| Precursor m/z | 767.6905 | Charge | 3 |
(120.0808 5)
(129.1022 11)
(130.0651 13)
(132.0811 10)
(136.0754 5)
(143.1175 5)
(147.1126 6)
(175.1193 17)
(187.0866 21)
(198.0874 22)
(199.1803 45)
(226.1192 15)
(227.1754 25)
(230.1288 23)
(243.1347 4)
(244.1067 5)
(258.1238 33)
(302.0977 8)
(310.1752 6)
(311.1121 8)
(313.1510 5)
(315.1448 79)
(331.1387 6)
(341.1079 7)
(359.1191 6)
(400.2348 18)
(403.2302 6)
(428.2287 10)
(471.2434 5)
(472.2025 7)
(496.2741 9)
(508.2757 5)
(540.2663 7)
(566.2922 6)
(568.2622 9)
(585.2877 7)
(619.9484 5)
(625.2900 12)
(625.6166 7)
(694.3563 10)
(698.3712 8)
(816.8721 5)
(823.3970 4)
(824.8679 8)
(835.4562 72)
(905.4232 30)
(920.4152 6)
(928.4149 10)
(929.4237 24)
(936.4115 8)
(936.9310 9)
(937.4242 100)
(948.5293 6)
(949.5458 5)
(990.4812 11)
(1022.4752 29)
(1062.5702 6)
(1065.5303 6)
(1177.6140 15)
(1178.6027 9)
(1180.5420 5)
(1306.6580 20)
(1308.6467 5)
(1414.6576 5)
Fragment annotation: 120.0808 is immonium F; 136.0754 is immonium Y; 175.1193 is y1; 230.1288 is a2; 258.1238 is b2; 313.1510 is int PQS; 315.1448 is b3; 400.2348 is a4; 403.2302 is y3; 428.2287 is b4; 566.2922 is y4; 694.3563 is y6; 823.3970 is y7; 824.8679 is y14 2+; 920.4152 is y8-NH3; 928.4149 is y16-H2O 2+; 990.4812 is y18-CH4SO 2+; 1022.4752 is y18 2+; 1065.5303 is y9; 1414.6576 is y12
Ranked matches:
* AWGLPQSM(ox)SFDKNEGAYLDR, high, 99%
Molecular formula: C101H149N27O33S | Monoisotopic mass: 2300.0532 Da | Mass error: -1.5 ppm | Bonds covered: 11 of 19 | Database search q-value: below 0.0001 | Observed mass: 2300.050 Da | Residues the ladder does not order: A1-W2, P5-Q6, S7-M8, S9-D11, K12-N13, G15-A16, L18-D19
Likely co-fragmented peptide: LLEDNLPLESVYK (2+), giving 147.1126 is y1; 227.1754 is b2; 310.1752 is y2; 471.2434 is b4; 496.2741 is y4; 585.2877 is b5; 698.3712 is b6; 835.4562 is y7; 1177.6140 is y10; 1306.6580 is y11

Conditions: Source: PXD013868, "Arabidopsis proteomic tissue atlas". Taxon: Arabidopsis thaliana. The sample: strain: Columbia-0; genotype: wild type. Digestion: trypsin. Instrument: Q Exactive HF, HCD.